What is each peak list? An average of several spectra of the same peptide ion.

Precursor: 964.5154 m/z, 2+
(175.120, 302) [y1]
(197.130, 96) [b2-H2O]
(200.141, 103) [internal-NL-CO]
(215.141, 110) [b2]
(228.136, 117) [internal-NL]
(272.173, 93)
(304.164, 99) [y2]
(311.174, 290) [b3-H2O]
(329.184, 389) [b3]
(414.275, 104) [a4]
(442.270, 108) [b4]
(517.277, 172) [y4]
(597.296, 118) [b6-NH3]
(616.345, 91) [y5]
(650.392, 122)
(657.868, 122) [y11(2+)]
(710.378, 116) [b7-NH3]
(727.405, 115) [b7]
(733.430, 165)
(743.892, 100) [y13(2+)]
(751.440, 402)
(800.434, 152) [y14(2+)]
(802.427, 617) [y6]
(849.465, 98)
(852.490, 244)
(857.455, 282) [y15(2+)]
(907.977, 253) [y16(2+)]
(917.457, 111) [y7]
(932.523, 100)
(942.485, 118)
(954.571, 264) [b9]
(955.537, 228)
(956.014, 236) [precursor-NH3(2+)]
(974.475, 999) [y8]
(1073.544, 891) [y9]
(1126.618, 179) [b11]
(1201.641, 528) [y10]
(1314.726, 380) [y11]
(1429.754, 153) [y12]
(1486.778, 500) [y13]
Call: ITNLGDLKVGDWVNVER [firm, 99%]
Modifications: none; Order taken from the database: N14-V15

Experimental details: Sample origin: Escherichia coli. Spectra were acquired by HCD fragmentation.